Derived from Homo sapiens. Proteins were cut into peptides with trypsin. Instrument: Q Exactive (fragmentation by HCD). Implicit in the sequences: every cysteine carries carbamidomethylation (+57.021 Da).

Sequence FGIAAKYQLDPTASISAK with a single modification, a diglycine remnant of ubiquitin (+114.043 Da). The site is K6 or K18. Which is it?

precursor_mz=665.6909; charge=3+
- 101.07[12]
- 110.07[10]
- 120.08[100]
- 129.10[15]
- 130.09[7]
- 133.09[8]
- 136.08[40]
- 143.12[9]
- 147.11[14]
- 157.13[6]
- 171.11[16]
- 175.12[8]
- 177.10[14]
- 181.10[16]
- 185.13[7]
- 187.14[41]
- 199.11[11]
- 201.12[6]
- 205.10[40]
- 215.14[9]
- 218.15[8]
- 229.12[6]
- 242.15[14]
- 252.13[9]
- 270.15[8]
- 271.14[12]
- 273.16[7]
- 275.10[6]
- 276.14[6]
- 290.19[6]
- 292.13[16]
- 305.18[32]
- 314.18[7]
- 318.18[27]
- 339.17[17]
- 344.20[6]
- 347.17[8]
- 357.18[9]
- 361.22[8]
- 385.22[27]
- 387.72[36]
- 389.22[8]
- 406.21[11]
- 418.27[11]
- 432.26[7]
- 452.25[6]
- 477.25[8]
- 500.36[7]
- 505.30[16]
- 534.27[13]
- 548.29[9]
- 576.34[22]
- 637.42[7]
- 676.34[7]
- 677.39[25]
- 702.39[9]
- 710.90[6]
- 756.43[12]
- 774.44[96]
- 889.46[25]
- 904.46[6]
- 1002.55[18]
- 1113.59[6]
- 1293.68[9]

The answer is K6, corresponding to FGIAAK(+114.04)YQLDPTASISAK. The modification must be on K6, not on K18, to fit y3 at 305.18, y8^2 at 387.72 and y8 at 774.44.

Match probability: 0.99
Peaks accounted for:
| m/z | ion |
|---|---|
| 147.11 | y1 |
| 218.15 | y2 |
| 305.18 | y3 |
| 418.27 | y4 |
| 505.30 | y5 |
| 576.34 | y6 |
| 677.39 | y7 |
| 774.44 | y8 |
| 387.72 | y8^2 |
| 889.46 | y9 |
| 1002.55 | y10 |
| 1293.68 | y12 |
| 205.10 | b2 |
| 318.18 | b3 |
| 389.22 | b4 |
| 702.39 | b6 |
| 129.10 | y1-H2O |
| 130.09 | y1-NH3 |
| 201.12 | y2-NH3 |
| 756.43 | y8-H2O |
| 1113.59 | y11-NH3 |
| 177.10 | a2 |
| 290.19 | a3 |
| 361.22 | a4 |
| 143.12 | int(GI-CO) |
| 157.13 | int(IA-CO) |
| 171.11 | int(GI) |
| 181.10 | int(PT-H2O) |
| 185.13 | int(IA) |
| 199.11 | int(PT) |
| 229.12 | int(LD) |
| 242.15 | int(QL) |
| 252.13 | int(PTA-H2O) |
| 270.15 | int(PTA) |
| 292.13 | int(YQ) |
| 314.18 | int(AK(+114.04)) |
| 357.18 | int(QLD) |
| 385.22 | int(AAK(+114.04)) |
| 406.21 | int(K(+114.04)Y) |
| 477.25 | int(AK(+114.04)Y) |
| 534.27 | int(K(+114.04)YQ) |
| 548.29 | int(AAK(+114.04)Y) |
| 101.07 | immonium Q |
| 120.08 | immonium F |
| 136.08 | immonium Y |